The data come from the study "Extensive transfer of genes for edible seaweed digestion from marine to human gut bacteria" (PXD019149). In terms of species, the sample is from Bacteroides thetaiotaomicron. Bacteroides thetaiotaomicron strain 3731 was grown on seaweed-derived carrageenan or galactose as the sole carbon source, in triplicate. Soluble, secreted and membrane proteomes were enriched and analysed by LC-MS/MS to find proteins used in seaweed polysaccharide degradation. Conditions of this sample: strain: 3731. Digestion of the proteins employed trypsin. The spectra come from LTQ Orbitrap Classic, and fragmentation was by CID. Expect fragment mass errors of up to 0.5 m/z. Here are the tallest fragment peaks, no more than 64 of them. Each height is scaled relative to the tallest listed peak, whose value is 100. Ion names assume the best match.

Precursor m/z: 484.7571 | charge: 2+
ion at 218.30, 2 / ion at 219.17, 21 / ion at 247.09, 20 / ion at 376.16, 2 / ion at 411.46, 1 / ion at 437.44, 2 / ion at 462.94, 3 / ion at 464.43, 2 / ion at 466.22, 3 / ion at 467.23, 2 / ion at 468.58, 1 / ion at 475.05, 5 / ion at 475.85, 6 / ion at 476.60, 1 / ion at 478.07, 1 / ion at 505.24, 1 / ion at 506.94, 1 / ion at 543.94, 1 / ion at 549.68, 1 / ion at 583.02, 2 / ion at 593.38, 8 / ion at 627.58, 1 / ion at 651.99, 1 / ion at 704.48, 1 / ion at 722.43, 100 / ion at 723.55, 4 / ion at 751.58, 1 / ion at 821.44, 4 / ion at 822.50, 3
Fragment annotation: 219.17 -> a2, 247.09 -> b2, 464.43 -> y4, 475.85 -> prec-18(2+), 593.38 -> y5, 722.43 -> y6, 723.55 -> y6 M+1, 821.44 -> y7
Possible peptides:
1) FVEEFVAK | 99%
PTMs: none; Elemental formula: C47H69N9O13; Calculated mass: 967.5015 Da; Explained intensity: 81%; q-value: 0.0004; Residues whose order the peaks leave open: F5-K8